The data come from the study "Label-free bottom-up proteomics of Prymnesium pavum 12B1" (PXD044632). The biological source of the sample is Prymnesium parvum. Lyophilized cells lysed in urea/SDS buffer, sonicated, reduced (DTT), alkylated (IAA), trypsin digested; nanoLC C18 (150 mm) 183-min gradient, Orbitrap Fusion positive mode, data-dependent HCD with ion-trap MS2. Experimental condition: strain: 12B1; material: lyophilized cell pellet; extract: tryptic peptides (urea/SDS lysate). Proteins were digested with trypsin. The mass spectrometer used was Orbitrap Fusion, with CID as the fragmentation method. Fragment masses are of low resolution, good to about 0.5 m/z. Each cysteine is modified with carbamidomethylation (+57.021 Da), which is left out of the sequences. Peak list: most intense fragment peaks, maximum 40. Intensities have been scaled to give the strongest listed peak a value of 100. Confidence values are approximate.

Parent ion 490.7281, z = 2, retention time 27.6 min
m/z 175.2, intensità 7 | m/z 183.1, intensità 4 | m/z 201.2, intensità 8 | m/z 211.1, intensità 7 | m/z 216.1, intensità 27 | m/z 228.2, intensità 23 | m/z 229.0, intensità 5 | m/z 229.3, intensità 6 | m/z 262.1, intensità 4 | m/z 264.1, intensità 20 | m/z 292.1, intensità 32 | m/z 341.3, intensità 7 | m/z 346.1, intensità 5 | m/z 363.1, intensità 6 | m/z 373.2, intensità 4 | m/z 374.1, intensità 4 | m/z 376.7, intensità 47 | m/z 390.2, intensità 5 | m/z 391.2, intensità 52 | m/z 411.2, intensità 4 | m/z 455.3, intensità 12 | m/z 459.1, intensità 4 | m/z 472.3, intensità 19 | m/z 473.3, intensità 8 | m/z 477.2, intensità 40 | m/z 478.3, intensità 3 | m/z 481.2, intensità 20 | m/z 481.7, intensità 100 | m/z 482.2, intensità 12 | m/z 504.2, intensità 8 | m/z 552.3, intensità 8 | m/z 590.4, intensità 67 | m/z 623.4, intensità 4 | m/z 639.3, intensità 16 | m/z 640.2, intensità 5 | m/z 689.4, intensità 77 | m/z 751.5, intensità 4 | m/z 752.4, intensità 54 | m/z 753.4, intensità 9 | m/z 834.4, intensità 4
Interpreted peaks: 262.1 y2 +DK, 390.2 y3 +Q, 477.2 y4 +S, 590.4 y5 +I, 689.4 y6 +V, 292.1 b2 +CM, 391.2 b3 +V, 504.2 b4 +I, 834.4 b7 +SQD, 264.1 a2, 363.1 a3, 481.7 precursor-H2O++, 478.3 y4 isotope
Top hit: CMVISQDK (0.99)
Modified residues: only the fixed ones; Chemical formula: C39H69N11O14S2; Precursor mass error: -5.1 ppm; Explained intensity: 56%; Backbone bonds with an ion: 6 of 7; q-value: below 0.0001; Protein: S1 motif domain-containing protein (AB1Y20_011574, A0AB34IJT1); Neutral mass: 979.442 Da